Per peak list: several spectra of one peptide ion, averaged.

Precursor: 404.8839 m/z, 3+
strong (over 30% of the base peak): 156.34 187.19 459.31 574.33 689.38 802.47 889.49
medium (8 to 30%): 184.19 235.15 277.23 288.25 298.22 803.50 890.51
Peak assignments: 459.31 is y3 | 689.38 is y5 | 889.49 is y7 | 574.33 is y4 | 802.47 is y6 | 890.51 is y7 isotope | 803.50 is y6 isotope
Interpretation: PLLSLDDFHR
Confidence in the match: 99%
Other candidates: none
Mods: none
Bonds covered: 5 of 9
Order taken from the database: P1-L3, F8-R10

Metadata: The sample was sourced from Zea mays. Method used for fragmentation: HCD. Fragments were measured at unit resolution, so match them within 0.5 m/z.